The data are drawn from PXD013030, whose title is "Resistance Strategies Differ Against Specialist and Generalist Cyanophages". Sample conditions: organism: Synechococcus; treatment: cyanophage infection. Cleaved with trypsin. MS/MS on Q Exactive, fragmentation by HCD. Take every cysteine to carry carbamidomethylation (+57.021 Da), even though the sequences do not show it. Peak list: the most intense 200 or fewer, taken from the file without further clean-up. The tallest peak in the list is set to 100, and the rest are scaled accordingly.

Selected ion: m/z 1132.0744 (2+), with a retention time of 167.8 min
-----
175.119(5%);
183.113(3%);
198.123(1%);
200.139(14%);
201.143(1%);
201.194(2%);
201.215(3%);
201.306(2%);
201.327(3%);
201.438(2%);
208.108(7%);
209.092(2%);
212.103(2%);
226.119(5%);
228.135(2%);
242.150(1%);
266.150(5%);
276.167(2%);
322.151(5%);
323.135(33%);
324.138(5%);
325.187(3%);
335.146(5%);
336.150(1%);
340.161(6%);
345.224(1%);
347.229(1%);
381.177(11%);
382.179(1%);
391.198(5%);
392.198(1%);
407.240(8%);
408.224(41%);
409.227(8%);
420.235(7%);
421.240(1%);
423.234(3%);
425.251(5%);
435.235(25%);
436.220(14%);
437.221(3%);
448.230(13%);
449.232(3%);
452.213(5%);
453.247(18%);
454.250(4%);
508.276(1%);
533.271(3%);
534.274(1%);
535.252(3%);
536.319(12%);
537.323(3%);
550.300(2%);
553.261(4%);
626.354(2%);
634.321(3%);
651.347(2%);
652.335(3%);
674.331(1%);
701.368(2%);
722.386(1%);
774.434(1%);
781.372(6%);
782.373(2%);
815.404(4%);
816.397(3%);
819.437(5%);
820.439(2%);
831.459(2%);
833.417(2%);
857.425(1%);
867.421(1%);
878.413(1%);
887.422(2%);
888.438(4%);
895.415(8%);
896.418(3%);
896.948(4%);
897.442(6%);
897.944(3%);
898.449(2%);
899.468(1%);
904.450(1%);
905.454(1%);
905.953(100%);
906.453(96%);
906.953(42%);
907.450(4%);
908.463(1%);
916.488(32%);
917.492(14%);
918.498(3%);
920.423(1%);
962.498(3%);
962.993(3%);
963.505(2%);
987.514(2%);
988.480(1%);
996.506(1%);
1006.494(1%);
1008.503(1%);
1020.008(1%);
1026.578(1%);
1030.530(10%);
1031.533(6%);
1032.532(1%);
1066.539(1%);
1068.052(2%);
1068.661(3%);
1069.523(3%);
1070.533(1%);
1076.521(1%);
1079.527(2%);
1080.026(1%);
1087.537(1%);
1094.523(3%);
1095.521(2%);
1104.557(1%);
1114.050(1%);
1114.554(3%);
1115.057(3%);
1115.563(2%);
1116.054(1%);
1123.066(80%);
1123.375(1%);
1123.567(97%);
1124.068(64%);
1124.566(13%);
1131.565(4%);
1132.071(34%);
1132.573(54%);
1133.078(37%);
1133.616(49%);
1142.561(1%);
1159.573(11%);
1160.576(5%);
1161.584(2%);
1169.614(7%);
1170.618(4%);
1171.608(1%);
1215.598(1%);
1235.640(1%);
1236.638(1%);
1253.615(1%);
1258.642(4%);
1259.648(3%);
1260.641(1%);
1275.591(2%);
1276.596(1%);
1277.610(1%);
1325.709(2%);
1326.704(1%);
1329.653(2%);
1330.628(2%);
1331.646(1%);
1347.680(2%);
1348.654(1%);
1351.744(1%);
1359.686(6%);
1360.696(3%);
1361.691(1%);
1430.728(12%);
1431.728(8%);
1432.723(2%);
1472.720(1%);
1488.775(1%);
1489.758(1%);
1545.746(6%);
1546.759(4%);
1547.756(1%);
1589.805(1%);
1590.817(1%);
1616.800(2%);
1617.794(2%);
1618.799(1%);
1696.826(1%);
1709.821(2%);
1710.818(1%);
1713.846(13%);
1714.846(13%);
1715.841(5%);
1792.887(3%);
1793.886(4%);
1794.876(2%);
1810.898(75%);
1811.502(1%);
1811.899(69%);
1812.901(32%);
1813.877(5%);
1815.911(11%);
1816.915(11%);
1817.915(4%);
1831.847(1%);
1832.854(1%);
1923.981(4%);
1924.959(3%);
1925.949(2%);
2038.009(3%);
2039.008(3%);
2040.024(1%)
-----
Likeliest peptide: QPNIPPADATVENPPADLFTR [near certain]
Mods: none
Theoretical neutral mass: 2262.1281 Da
Mass error: +2.7 ppm
Matched intensity: 80%
Bonds covered: 20 of 20
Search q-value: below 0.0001
Measured neutral mass: 2262.134 Da
Order not fixed by the main ion series: none
Interpreted peaks:
* 175.119 = y1
* 198.123 = a2
* 200.139 = internal NI-CO
* 201.143 = internal NI-CO 13C
* 208.108 = b2-H2O
* 209.092 = b2-NH3
* 212.103 = internal PN
* 226.119 = b2
* 228.135 = internal NI
* 266.150 = internal PPA
* 276.167 = y2
* 322.151 = b3-H2O
* 323.135 = b3-NH3
* 324.138 = b3-NH3 13C
* 325.187 = internal PNI
* 340.161 = b3
* 381.177 = internal PPAD
* 382.179 = internal PPAD 13C
* 423.234 = y3
* 425.251 = a4
* 435.235 = b4-H2O
* 436.220 = b4-NH3
* 437.221 = b4-NH3 13C
* 452.213 = internal PPADA
* 453.247 = b4
* 454.250 = b4 13C
* 533.271 = b5-NH3
* 534.274 = b5-NH3 13C
* 536.319 = y4
* 537.323 = y4 13C
* 550.300 = b5
* 553.261 = internal PPADAT
* 634.321 = y5-NH3
* 651.347 = y5
* 701.368 = b7-NH3
* 722.386 = y6
* 815.404 = b8-H2O
* 819.437 = y7
* 820.439 = y7 13C
* 833.417 = b8
* 857.425 = y16++
* 887.422 = b9-NH3
* 896.948 = y17-H2O++
* 897.442 = y17-NH3++
* 897.944 = y17-NH3++ 13C
* 898.449 = y17-NH3++ 13C2
* 899.468 = y8-NH3
* 904.450 = b9
* 905.953 = y17++
* 906.453 = y17++ 13C
* 906.953 = y17++ 13C2
* 907.450 = y17++ 13C3
* 916.488 = y8
* 917.492 = y8 13C
* 918.498 = y8 13C2
* 962.498 = y18++
* 962.993 = y18++ 13C
* 988.480 = b10-NH3
* 1030.530 = y9
* 1031.533 = y9 13C
* 1032.532 = y9 13C2
* 1068.052 = y20++
* 1087.537 = b11-NH3
* 1123.066 = prec-H2O++
* 1123.567 = prec-H2O++ 13C
* 1124.068 = prec-H2O++ 13C2
* 1124.566 = prec-H2O++ 13C3
* 1132.071 = prec++
* 1132.573 = prec++ 13C
* 1133.078 = prec++ 13C2
* 1159.573 = y10
* 1160.576 = y10 13C
* 1161.584 = y10 13C2
* 1215.598 = b12-H2O
* 1258.642 = y11
* 1259.648 = y11 13C
* 1260.641 = y11 13C2
* 1329.653 = b13-H2O
* 1330.628 = b13-NH3
* 1359.686 = y12
* 1360.696 = y12 13C
* 1361.691 = y12 13C2
* 1430.728 = y13
* 1431.728 = y13 13C
* 1432.723 = y13 13C2
* 1545.746 = y14
* 1546.759 = y14 13C
* 1547.756 = y14 13C2
* 1616.800 = y15
* 1617.794 = y15 13C
* 1618.799 = y15 13C2
* 1696.826 = y16-NH3
* 1709.821 = b17-H2O
* 1710.818 = b17-H2O 13C
* 1713.846 = y16
* 1714.846 = y16 13C
* 1715.841 = y16 13C2
* 1792.887 = y17-H2O
* 1793.886 = y17-NH3
* 1794.876 = y17-NH3 13C
* 1810.898 = y17
* 1811.899 = y17 13C
* 1812.901 = y17 13C2
* 1923.981 = y18
* 2038.009 = y19
* 2039.008 = y19 13C
* 2040.024 = y19 13C2